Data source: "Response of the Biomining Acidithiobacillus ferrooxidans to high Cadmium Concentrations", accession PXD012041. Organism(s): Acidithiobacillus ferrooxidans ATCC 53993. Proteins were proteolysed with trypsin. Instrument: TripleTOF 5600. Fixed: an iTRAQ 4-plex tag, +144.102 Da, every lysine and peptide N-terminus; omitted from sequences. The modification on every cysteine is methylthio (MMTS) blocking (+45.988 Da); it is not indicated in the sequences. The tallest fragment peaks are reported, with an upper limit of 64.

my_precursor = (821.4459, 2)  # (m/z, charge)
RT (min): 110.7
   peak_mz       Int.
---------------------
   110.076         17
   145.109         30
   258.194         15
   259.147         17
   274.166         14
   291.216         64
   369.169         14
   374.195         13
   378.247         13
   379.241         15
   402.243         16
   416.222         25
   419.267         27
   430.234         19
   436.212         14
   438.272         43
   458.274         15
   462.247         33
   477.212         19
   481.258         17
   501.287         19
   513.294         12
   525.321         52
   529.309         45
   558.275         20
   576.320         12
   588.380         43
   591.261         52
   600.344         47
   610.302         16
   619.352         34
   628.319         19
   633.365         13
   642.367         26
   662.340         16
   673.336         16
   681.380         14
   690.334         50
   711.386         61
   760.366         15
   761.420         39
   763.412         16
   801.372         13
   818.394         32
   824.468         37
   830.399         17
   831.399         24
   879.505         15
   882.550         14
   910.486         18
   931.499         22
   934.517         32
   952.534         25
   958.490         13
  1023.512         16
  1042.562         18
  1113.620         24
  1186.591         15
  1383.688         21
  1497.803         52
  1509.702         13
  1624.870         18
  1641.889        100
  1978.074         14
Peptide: IAEAAYFLAEQK
Reliability: 99%
Modified residues: only the fixed ones
Theoretical neutral mass: 1640.9017 Da
Precursor mass error: -14.9 ppm
Intensity explained: 24%
Backbone bonds with an ion: 9 of 11
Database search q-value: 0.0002
Measured neutral mass: 1640.877 Da
Order not shown by the fragments: A2-E3, A9-E10
Annotation: 291.216 y1, 600.344 b5, 529.309 b4, 619.352 y4, 145.109 cleaved tag, 419.267 y2, 1113.620 y8, 910.486 b7, 1042.562 y7, 763.412 b6, 402.243 y2-17, 458.274 b3, 879.505 y6, 258.194 b1